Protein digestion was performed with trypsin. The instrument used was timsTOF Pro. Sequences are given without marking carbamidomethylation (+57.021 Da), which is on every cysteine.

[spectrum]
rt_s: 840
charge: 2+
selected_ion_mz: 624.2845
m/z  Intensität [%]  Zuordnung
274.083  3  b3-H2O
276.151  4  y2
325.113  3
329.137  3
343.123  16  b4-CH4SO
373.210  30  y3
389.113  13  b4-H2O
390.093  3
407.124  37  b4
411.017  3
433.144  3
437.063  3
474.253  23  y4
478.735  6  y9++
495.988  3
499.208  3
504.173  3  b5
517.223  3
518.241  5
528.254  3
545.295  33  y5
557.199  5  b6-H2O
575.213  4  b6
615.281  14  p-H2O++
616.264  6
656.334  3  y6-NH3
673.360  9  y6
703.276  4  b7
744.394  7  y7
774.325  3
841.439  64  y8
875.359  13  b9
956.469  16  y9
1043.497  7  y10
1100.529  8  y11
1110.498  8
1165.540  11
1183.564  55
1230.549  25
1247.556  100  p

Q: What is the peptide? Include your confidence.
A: M(ox)GSDPAQATPEK
Match probability: 99%
Competing matches: nothing close

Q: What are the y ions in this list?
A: y2, y3, y4, y5, y6, y7, y8, y9, y10 and y11.

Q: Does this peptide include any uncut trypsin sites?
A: None.